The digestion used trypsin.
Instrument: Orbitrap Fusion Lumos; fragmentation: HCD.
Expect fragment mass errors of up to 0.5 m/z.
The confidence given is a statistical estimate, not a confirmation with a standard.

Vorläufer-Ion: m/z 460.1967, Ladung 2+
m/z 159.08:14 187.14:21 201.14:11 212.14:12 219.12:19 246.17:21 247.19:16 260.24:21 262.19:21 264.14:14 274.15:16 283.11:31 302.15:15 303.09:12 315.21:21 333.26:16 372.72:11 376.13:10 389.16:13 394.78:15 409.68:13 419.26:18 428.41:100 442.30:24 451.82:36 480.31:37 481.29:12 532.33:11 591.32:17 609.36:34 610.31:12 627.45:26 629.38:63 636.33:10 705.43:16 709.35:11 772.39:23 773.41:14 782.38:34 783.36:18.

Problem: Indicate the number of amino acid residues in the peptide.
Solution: Residue count: 7.

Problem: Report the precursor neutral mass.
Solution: 918.379 Da. Working: subtract the proton mass 1.00728 from the m/z, then multiply by 2.

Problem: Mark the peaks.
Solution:
262.19,y2 +DK
333.26,y3 +A
480.31,y4 +F
609.36,y5 +E
772.39,y6 +Y
315.21,y3-H2O
591.32,y5-H2O
283.11,a2
481.29,y4 iso1
610.31,y5 iso1

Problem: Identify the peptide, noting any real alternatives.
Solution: {"M(ox)YEFADK": 0.99}

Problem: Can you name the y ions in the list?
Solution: y2, y3, y4, y5 and y6.

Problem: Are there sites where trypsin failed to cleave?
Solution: The peptide contains none.

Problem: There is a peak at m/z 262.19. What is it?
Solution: The peak at m/z 262.19 belongs to y2, i.e. the last 2 residues (DK), charge 1+.